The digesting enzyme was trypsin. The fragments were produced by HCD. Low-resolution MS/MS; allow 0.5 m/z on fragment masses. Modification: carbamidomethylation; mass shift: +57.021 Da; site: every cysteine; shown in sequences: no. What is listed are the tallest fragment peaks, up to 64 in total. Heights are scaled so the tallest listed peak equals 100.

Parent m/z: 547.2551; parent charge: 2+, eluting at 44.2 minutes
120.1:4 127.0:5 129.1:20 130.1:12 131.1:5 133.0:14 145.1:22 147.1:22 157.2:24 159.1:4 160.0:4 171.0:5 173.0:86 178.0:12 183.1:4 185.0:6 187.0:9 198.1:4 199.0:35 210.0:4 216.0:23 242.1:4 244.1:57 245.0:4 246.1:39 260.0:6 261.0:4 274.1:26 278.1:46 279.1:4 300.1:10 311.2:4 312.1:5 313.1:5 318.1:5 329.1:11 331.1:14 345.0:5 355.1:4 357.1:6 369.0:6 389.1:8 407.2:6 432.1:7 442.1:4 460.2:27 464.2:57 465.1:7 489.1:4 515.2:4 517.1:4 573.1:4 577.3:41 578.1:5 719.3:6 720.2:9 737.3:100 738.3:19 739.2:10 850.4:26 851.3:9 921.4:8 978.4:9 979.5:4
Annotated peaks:
  147.1 y1
  278.1 y2
  407.2 y3
  464.2 y4
  577.3 y5
  737.3 y6
  850.4 y7
  921.4 y8
  978.4 y9
  173.0 b2
  244.1 b3
  357.1 b4
  517.1 b5
  129.1 y1-H2O
  260.0 y2-H2O
  389.1 y3-H2O
  719.3 y6-H2O
  720.2 y6-NH3
  145.1 a2
  216.0 a3
  329.1 a4
  489.1 a5
  465.1 y4 M+1
  578.1 y5 M+1
  738.3 y6 M+1
  851.3 y7 M+1
  979.5 y9 M+1
Leading candidate: N(deam)GAICIGEMK (very high)
Modifications: deamidation on N1
Monoisotopic mass: 1092.4944 Da
Precursor error: +1.2 ppm